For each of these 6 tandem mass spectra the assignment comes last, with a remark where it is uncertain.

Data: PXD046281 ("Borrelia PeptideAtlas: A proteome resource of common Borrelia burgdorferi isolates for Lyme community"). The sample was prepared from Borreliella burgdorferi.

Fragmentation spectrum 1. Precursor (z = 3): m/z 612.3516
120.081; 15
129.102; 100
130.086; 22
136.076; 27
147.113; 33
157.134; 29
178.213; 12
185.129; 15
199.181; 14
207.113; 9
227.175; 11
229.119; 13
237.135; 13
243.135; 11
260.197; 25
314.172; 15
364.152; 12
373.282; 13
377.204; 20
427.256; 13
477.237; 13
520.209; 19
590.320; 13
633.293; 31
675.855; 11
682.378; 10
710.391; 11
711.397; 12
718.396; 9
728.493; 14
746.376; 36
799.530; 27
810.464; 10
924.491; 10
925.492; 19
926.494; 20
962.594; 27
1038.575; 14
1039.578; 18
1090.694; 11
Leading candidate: [Acetyl]-SLALVVDIDAIT[Phospho]KLIK via the M+1 peak
Certainty: confident, 99%
Assigned peaks:
120.081; 15 "?"
129.102; 100 "y1-H2O"
130.086; 22 "y1-NH3"
136.076; 27 "?"
147.113; 33 "y1"
157.134; 29 "?"
178.213; 12 "?"
185.129; 15 "?"
199.181; 14 "?"
207.113; 9 "?"
227.175; 11 "?"
229.119; 13 "?"
237.135; 13 "?"
243.135; 11 "b2"
260.197; 25 "y2"
314.172; 15 "b3"
364.152; 12 "?"
373.282; 13 "y3"
377.204; 20 "?"
427.256; 13 "b4"
477.237; 13 "?"
520.209; 19 "?"
590.320; 13 "?"
633.293; 31 "?"
675.855; 11 "?"
682.378; 10 "?"
710.391; 11 "?"
711.397; 12 "?"
718.396; 9 "?"
728.493; 14 "?"
746.376; 36 "?"
799.530; 27 "?"
810.464; 10 "?"
924.491; 10 "?"
925.492; 19 "?"
926.494; 20 "?"
962.594; 27 "?"
1038.575; 14 "?"
1039.578; 18 "b10"
1090.694; 11 "?"

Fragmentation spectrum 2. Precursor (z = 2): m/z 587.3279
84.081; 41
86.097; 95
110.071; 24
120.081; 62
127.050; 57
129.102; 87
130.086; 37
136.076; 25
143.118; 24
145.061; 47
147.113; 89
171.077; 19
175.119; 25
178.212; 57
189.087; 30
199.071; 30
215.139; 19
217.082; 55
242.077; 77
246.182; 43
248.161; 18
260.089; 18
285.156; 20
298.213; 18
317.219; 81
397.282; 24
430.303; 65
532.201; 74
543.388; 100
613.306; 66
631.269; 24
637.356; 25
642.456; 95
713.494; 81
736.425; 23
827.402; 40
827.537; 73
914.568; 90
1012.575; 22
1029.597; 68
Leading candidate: [Acetyl]-TDSNAVLLAVK via the M+1 peak
Certainty: probable, 90%
Assigned peaks:
84.081; 41 "Imm-K-NH3"
86.097; 95 "Imm-L/I"
110.071; 24 "?"
120.081; 62 "?"
127.050; 57 "?"
129.102; 87 "y1-H2O"
130.086; 37 "y1-NH3"
136.076; 25 "?"
143.118; 24 "?"
145.061; 47 "?"
147.113; 89 "y1"
171.077; 19 "?"
175.119; 25 "?"
178.212; 57 "?"
189.087; 30 "?"
199.071; 30 "?"
215.139; 19 "?"
217.082; 55 "?"
242.077; 77 "?"
246.182; 43 "y2"
248.161; 18 "?"
260.089; 18 "?"
285.156; 20 "internal-NAV"
298.213; 18 "internal-LLA"
317.219; 81 "y3"
397.282; 24 "internal-AVLL"
430.303; 65 "y4"
532.201; 74 "?"
543.388; 100 "y5"
613.306; 66 "?"
631.269; 24 "?"
637.356; 25 "?"
642.456; 95 "y6"
713.494; 81 "y7"
736.425; 23 "?"
827.402; 40 "?"
827.537; 73 "y8"
914.568; 90 "y9"
1012.575; 22 "y10-NH3"
1029.597; 68 "y10"

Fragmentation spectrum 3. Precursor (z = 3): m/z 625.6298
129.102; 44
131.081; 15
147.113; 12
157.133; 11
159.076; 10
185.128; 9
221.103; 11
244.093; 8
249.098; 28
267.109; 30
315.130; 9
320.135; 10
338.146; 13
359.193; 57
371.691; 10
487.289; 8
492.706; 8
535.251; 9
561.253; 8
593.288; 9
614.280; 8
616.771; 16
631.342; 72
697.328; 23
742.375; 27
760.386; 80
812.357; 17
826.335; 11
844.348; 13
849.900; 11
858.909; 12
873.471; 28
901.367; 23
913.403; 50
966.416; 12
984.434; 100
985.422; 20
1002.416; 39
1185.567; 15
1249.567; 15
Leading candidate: no confident match

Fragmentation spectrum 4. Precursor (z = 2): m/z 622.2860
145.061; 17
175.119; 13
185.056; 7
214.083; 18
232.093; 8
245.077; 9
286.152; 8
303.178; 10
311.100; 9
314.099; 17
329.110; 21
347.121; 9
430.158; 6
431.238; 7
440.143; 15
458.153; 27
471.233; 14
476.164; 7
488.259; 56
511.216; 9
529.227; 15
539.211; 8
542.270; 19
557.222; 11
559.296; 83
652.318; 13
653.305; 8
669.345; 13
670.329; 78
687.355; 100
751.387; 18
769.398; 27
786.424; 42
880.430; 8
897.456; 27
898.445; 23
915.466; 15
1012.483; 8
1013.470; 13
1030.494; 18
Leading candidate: not identified

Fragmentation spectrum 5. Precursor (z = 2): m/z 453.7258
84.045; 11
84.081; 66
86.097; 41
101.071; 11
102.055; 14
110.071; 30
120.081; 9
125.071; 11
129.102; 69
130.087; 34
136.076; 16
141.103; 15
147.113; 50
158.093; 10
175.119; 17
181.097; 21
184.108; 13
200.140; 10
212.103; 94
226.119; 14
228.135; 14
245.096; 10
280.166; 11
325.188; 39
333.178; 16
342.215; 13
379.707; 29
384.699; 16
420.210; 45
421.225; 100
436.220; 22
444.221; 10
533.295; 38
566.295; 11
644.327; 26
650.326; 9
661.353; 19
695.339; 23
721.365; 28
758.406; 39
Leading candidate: M[Oxidation]PQISGEK via the M+1 peak
Certainty: confident, 99%
Assigned peaks:
84.045; 11 "Imm-E-H2O"
84.081; 66 "Imm-K-NH3"
86.097; 41 "Imm-L/I"
101.071; 11 "Imm-Q"
102.055; 14 "Imm-E"
110.071; 30 "?"
120.081; 9 "?"
125.071; 11 "?"
129.102; 69 "y1-H2O"
130.087; 34 "y1-NH3"
136.076; 16 "?"
141.103; 15 "?"
147.113; 50 "y1"
158.093; 10 "?"
175.119; 17 "?"
181.097; 21 "b2-CH4SO"
184.108; 13 "?"
200.140; 10 "?"
212.103; 94 "?"
226.119; 14 "?"
228.135; 14 "?"
245.096; 10 "b2"
280.166; 11 "?"
325.188; 39 "?"
333.178; 16 "y3"
342.215; 13 "?"
379.707; 29 "y7^2"
384.699; 16 "?"
420.210; 45 "y4"
421.225; 100 "p-CH4SO^2"
436.220; 22 "?"
444.221; 10 "p-H2O^2"
533.295; 38 "y5"
566.295; 11 "b6-CH4SO"
644.327; 26 "y6-NH3"
650.326; 9 "?"
661.353; 19 "y6"
695.339; 23 "b7-CH4SO"
721.365; 28 "?"
758.406; 39 "y7"

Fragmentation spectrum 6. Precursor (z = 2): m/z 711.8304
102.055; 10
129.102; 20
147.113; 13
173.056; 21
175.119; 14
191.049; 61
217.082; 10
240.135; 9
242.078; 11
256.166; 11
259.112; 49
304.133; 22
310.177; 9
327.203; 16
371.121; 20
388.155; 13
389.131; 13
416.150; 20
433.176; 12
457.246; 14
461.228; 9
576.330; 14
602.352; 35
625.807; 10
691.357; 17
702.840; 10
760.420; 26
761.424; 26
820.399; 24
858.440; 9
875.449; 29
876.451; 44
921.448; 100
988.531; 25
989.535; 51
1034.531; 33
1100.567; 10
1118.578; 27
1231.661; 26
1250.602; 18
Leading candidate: [Acetyl]-ESEITEDC[Carbamidomethyl]LKR via the M+1 peak
Certainty: probable, 90%
Assigned peaks:
102.055; 10 "Imm-E"
129.102; 20 "?"
147.113; 13 "?"
173.056; 21 "?"
175.119; 14 "y1"
191.049; 61 "?"
217.082; 10 "?"
240.135; 9 "?"
242.078; 11 "?"
256.166; 11 "?"
259.112; 49 "?"
304.133; 22 "?"
310.177; 9 "?"
327.203; 16 "?"
371.121; 20 "?"
388.155; 13 "?"
389.131; 13 "?"
416.150; 20 "?"
433.176; 12 "?"
457.246; 14 "?"
461.228; 9 "y7^2"
576.330; 14 "y4"
602.352; 35 "?"
625.807; 10 "y10^2"
691.357; 17 "y5"
702.840; 10 "?"
760.420; 26 "?"
761.424; 26 "?"
820.399; 24 "y6"
858.440; 9 "?"
875.449; 29 "?"
876.451; 44 "?"
921.448; 100 "y7"
988.531; 25 "?"
989.535; 51 "?"
1034.531; 33 "y8"
1100.567; 10 "?"
1118.578; 27 "?"
1231.661; 26 "?"
1250.602; 18 "y10"